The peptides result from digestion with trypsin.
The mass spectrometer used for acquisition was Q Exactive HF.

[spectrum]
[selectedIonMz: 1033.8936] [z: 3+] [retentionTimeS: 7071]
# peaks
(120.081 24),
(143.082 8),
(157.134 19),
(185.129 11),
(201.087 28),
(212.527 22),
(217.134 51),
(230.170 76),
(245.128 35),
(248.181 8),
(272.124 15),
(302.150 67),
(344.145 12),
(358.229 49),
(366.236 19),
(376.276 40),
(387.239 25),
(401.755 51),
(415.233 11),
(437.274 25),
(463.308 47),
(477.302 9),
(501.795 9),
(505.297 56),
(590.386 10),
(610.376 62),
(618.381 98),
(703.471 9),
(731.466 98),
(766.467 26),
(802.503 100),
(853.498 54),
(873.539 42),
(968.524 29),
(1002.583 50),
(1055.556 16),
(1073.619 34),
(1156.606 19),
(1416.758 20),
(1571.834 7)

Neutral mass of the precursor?
The calculation (m/z − 1.00728) × 3 returns 3098.659 Da.

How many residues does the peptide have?
It has 25 residues.

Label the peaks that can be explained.
376.276: y1, 463.308: y2, 610.376: y3, 766.467: y5, 853.498: y6, 968.524: y7, 1055.556: y8, 1156.606: y9, 358.229: b1, 505.297: b2, 618.381: b3, 731.466: b4, 802.503: b5, 873.539: b6, 1002.583: b7, 1073.619: b8, 1416.758: b11, 477.302: a2, 590.386: a3, 703.471: a4, 143.082: internal-AA, 157.134: internal-LA-28, 185.129: internal-LA, 201.087: internal-AE, 217.134: internal-PF-28, 245.128: internal-PF, 272.124: internal-AAE, 302.150: internal-PFG, 344.145: internal-IDD, 415.233: internal-IPFG, 120.081: F immonium, 230.170: intact tag

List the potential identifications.
[TMT6plex]-QFLLAAEAIDDIPFGITSN[Deamidated]SGVFSK[TMT6plex] (confidence 0.99)